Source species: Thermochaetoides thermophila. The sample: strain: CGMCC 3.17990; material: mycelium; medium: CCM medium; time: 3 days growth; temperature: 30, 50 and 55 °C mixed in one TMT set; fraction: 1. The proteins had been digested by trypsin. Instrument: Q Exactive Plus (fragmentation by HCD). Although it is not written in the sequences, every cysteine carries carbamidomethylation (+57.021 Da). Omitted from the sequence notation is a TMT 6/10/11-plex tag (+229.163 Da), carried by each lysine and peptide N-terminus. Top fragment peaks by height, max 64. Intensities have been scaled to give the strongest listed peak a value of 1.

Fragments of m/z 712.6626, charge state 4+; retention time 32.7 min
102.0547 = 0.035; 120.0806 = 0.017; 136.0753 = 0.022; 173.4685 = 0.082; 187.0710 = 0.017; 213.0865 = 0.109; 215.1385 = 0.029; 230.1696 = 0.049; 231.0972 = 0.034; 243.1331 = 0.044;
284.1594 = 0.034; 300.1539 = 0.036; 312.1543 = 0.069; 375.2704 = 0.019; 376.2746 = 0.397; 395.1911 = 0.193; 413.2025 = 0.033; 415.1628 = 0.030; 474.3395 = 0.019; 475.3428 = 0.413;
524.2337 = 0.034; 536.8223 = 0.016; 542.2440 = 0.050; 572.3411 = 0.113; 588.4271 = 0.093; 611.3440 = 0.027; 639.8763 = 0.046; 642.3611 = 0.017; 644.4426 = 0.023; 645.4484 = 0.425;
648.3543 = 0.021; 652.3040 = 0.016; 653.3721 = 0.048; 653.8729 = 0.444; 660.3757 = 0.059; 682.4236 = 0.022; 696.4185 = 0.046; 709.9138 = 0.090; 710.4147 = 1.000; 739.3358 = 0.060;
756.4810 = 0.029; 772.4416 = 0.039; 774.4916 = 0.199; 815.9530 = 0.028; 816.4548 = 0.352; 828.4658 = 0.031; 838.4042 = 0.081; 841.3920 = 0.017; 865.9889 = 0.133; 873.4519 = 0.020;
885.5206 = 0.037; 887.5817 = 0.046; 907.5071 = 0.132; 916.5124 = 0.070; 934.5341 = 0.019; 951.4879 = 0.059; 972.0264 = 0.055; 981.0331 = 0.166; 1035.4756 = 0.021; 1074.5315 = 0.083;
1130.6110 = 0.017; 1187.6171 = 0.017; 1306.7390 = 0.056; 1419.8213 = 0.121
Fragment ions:
102.0547	imm. E
136.0753	imm. Y
187.0710	int(EG)
213.0865	int(PD)
215.1385	int(EL-CO)
230.1696	intact tag
231.0972	int(TE)
243.1331	int(EL)
300.1539	int(LEG)
312.1543	int(PDV)
376.2746	y1
413.2025	int(PDVT)
475.3428	y2
536.8223	b5²⁺
542.2440	int(PDVTE)
572.3411	b6²⁺
588.4271	y3
645.4484	y4
653.8729	b7²⁺
710.4147	b8²⁺
756.4810	y5-H2O
774.4916	y5
816.4548	b10²⁺
865.9889	b11²⁺
887.5817	y6
907.5071	b12-H2O²⁺
916.5124	b12²⁺
972.0264	b13-H2O²⁺
981.0331	b13²⁺
1130.6110	b16²⁺
1306.7390	b7
1419.8213	b8
Top hit: LKEENAYIPDVTELEGLVK
Certainty: 0.99
PTMs: only the fixed ones
Chemical formula: C121[13C]12H218N25[15N]3O39
Monoisotopic mass: 2846.6250 Da
Error: -1.3 ppm
Explained intensity: 78%
Bond coverage: 13 of 18
Source protein: Aminotransferase-like protein (CTHT_0055130, G0SBX4)
Location: 140-158
Measured neutral mass: 2846.621 Da
Residues whose order the peaks leave open: L1-N5, P9-D10
Probable second peptide in the scan: ETLSPAMDILVSSNFER, charge 3, m/z 713.37; its peaks: y5 652.3040, b4 660.3757, y6 739.3358, b6 828.4658, y7 838.4042, y8 951.4879, b8 1074.5315, b9 1187.6171